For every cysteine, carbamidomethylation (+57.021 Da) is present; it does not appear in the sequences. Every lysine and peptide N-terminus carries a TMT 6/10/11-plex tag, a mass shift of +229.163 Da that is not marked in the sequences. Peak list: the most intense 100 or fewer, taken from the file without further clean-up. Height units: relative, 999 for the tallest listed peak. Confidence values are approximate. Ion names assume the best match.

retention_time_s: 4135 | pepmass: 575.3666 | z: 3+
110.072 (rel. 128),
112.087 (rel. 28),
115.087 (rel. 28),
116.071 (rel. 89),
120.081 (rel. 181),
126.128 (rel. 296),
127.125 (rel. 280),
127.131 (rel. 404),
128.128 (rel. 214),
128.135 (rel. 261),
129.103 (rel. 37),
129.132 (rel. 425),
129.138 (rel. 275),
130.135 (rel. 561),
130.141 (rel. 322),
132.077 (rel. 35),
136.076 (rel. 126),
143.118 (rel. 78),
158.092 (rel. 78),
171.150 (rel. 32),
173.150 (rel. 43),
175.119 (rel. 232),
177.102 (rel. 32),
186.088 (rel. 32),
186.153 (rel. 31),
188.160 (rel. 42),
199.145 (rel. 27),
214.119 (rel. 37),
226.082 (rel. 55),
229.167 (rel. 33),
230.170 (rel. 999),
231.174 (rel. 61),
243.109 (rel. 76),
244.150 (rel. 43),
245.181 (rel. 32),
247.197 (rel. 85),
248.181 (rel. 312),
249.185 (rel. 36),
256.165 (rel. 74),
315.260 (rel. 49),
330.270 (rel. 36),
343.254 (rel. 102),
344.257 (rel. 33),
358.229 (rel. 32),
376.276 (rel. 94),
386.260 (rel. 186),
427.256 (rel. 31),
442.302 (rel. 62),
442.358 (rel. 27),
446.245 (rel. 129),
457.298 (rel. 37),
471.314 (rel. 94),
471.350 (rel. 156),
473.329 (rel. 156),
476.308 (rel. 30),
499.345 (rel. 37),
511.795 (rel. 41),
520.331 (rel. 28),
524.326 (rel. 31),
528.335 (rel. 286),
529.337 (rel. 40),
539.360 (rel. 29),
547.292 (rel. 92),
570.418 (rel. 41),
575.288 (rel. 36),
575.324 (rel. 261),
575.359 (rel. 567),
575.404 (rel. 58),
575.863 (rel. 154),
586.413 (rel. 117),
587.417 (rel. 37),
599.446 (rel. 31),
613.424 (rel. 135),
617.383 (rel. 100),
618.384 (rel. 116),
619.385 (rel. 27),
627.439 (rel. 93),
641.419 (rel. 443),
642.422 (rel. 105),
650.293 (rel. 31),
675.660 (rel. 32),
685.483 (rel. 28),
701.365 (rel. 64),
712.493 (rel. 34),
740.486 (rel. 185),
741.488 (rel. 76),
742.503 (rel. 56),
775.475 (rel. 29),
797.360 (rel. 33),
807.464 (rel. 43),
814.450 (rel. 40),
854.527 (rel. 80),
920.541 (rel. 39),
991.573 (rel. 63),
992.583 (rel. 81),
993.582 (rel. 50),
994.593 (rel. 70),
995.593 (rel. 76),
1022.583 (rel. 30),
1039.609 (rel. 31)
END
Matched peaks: whole tag = 230.170, reporter ion = 130.135, b4 = 641.419, reporter ion = 129.132, reporter ion = 127.131, reporter ion = 130.141, reporter ion = 126.128, b3 = 528.335, reporter ion = 127.125, reporter ion = 129.138, reporter ion = 128.135, reporter ion = 128.128, b5 = 740.486, y2 = 473.329, a4 = 613.424, y3 = 586.413, b4 isotope = 642.422, b1 = 343.254, b2 = 471.314, internal GVLK = 627.439, y1 = 116.071, b6 = 854.527, b5 isotope = 741.488, whole tag isotope = 231.174, y5 = 742.503, a1 = 315.260, internal VLK = 570.418, b3 isotope = 529.337, y3 isotope = 587.417, a5 = 712.493, b1 isotope = 344.257, b8 = 1039.609, b8-NH3 = 1022.583, y4 = 685.483
Top candidate: LQGLVNQGVLKP (confidence 0.99)
Modified residues: only the fixed ones | Precursor mass error: +1.0 ppm | Share of listed intensity explained: 56% | Order not fixed by the main ion series: none

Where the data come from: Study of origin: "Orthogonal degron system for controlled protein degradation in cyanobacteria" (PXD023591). Source organism: Synechococcus elongatus PCC 7942 = FACHB-805. Sample details: strain: PCC 7942; method: TMT labelling, nanoLC-MS/MS Q Exactive HF-X, HCD DDA; mixed conditions: uninduced, 2 h induced, 4 h induced degron system (3 replicates each). Digested with trypsin.